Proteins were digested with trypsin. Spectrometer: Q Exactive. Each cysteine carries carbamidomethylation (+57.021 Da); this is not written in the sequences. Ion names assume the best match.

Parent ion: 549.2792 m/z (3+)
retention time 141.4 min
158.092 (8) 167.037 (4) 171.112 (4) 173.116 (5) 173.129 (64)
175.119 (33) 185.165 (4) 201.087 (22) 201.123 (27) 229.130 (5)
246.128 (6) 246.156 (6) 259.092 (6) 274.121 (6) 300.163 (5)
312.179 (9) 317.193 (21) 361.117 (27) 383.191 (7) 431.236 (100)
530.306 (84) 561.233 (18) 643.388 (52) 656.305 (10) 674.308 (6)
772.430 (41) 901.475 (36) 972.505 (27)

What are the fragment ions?
175.119 y1 +R | 246.156 y2 +A | 317.193 y3 +A | 431.236 y4 +N | 530.306 y5 +V | 643.388 y6 +L | 772.430 y7 +E | 901.475 y8 +E | 972.505 y9 +A | 201.123 b2 +TV | 561.233 b5 +AEC | 158.092 y1-NH3 | 229.130 y2-NH3 | 383.191 b4-H2O | 656.305 b6-H2O | 173.129 a2 | 171.112 internal VA | 201.087 internal AE | 246.128 internal CL-CO | 259.092 internal EE | 274.121 internal CL | 361.117 internal AEC

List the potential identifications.
TVAECLAEELVNAAR [almost certain, 99%]

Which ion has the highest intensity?
The peak at m/z 431.236 is assigned to y4, which represents the last 4 residues (NAAR), charge 1+.